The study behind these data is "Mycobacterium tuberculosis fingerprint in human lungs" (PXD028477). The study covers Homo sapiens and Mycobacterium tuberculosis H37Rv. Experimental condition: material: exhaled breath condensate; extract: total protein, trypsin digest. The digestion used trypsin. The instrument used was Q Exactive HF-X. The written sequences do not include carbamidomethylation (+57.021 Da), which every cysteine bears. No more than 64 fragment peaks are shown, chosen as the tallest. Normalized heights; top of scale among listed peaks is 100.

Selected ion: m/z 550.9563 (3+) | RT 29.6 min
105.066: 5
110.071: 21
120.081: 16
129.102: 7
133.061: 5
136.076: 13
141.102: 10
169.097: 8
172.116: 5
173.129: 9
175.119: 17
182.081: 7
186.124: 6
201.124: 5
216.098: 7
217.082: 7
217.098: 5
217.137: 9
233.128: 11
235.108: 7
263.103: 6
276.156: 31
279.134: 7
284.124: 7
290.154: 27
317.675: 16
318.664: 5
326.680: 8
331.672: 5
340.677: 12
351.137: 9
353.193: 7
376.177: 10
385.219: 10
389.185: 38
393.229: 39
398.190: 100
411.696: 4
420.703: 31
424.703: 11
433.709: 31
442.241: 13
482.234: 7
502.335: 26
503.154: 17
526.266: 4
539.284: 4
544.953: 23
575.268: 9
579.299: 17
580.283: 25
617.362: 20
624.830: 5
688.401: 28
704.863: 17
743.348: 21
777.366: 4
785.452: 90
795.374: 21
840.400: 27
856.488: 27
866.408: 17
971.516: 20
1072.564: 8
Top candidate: RLDGHTDAPADLLTR
Assignment confidence: high
Calculated monoisotopic mass: 1649.8485 Da
Mass error: -0.9 ppm
Share of listed intensity explained: 65%
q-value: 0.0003
Source protein: ESX-3 secretion system protein EccE3 (eccE3, P9WJE5)
Observed mass: 1649.847 Da
Residues the ladder does not order: R1-D3, L12-T14
Peak labels: 175.119 [y1+], 502.335 [y4+], 617.362 [y5+], 688.401 [y6+], 785.452 [y7+], 393.229 [y7++], 856.488 [y8+], 971.516 [y9+], 1072.564 [y10+], 385.219 [b3+], 442.241 [b4+], 579.299 [b5+], 290.154 [b5++], 340.677 [b6++], 795.374 [b7+], 398.190 [b7++], 866.408 [b8+], 433.709 [b8++], 482.234 [b9++], 575.268 [b11++], 186.124 [y3-H2O++], 331.672 [b6-H2O++], 777.366 [b7-H2O+], 389.185 [b7-H2O++], 424.703 [b8-H2O++], 544.953 [precursor-H2O+++], 141.102 [int AP-CO], 169.097 [int AP], 217.082 [int TD], 284.124 [int DAP], 110.071 [H immonium]